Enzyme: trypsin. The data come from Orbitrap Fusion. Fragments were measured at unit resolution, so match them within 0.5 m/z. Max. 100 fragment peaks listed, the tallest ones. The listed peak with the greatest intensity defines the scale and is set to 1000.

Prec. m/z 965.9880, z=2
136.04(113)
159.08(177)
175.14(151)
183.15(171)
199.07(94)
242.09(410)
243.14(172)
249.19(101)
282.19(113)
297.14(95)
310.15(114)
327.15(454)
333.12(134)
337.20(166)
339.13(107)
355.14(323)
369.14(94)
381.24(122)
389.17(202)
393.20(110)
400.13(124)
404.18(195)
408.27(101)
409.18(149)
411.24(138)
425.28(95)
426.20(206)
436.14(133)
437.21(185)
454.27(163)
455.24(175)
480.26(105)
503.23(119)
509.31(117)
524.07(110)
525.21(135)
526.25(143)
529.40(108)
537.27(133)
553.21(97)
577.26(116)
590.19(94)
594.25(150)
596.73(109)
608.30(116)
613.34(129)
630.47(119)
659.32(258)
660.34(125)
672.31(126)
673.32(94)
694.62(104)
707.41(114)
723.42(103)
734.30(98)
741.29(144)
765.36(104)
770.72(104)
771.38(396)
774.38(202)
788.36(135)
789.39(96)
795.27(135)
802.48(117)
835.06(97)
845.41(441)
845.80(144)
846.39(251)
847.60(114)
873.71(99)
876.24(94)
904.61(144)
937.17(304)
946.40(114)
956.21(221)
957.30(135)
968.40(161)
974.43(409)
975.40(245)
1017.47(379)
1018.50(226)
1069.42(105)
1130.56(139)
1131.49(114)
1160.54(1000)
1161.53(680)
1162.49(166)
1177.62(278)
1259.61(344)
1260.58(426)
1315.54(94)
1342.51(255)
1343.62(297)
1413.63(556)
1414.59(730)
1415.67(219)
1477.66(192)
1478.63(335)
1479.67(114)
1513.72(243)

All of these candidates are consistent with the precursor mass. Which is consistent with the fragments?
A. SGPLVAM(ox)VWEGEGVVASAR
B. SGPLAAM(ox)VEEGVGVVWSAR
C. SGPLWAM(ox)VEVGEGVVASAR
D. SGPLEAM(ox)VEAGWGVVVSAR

A, namely SGPLVAM(ox)VWEGEGVVASAR. Matched b and y ions by option: 20 for A, 9 for B, 12 for C and 9 for D.

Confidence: very high, 99%
Fragment annotation:
* 175.14 = y1
* 333.12 = y3
* 404.18 = y4
* 503.23 = y5
* 659.32 = y7
* 788.36 = y8
* 845.41 = y9
* 974.43 = y10
* 1160.54 = y11
* 1259.61 = y12
* 630.47 = y12^2
* 1477.66 = y14
* 242.09 = b3
* 355.14 = b4
* 454.27 = b5
* 525.21 = b6
* 672.31 = b7
* 771.38 = b8
* 337.20 = b4-H2O
* 436.14 = b5-H2O
* 327.15 = a4
* 426.20 = a5
* 159.08 = imm(W)
* 660.34 = y7+i
* 975.40 = y10+i
* 1161.53 = y11+i